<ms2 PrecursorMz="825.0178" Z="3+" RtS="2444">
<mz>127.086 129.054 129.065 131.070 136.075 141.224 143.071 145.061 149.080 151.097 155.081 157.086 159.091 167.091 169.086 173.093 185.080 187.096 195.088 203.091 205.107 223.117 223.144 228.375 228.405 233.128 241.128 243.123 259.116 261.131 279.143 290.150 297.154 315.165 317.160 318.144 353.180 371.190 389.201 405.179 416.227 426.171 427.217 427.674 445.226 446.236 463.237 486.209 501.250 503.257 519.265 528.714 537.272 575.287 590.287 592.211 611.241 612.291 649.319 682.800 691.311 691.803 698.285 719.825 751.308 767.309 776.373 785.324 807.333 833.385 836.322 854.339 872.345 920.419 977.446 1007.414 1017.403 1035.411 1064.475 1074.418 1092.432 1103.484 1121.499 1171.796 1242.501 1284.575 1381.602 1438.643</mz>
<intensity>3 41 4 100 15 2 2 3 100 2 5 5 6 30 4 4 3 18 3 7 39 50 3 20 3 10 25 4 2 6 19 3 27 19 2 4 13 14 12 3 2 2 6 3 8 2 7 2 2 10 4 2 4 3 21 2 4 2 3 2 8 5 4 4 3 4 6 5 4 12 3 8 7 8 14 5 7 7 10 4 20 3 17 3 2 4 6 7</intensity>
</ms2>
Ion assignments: [(167.09, "a2"), (590.29, "y6"), (1092.43, "b12"), (1121.50, "y12"), (136.08, "imm Y"), (977.45, "y10"), (833.39, "y8"), (1064.48, "y11"), (503.26, "y5"), (920.42, "y9"), (691.31, "y14²⁺"), (854.34, "b10-H2O"), (872.35, "b10"), (1438.64, "y15"), (1035.41, "b11"), (1017.40, "b11-H2O"), (159.09, "imm W"), (1381.60, "y14"), (776.37, "y7"), (1007.41, "a11"), (155.08, "y2-H2O"), (785.32, "b9"), (1284.58, "y13"), (173.09, "y2"), (767.31, "b9-H2O"), (698.29, "b8"), (1074.42, "b12-H2O"), (611.24, "b7"), (243.12, "y5-H2O²⁺"), (719.83, "y15²⁺"), (318.14, "int. YGP"), (195.09, "b2"), (1103.48, "y12-H2O"), (427.67, "b10-H2O²⁺"), (405.18, "int. SYGP"), (682.80, "y14-NH3²⁺"), (416.23, "y4"), (426.17, "b5")]
What it could be:
1. HGSGSGQSSSYGPYGSGSGWSSSRGP | confident, 99%
Modifications: none
Error: -0.4 ppm
Matched intensity: 32%
Backbone bonds with an ion: 19 of 25
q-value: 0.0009
Species: Homo sapiens
Observed mass: 2472.032 Da
Order not shown by the fragments: H1-G2, S3-S5, G6-Q7, S23-R24, G25-P26

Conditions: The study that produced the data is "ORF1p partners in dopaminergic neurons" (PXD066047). Species in the dataset: Homo sapiens and Mus musculus. Conditions of this sample: material: differentiated dopaminergic neurons. Proteolysis was carried out with trypsin. Measured on Orbitrap Exploris 480 (HCD).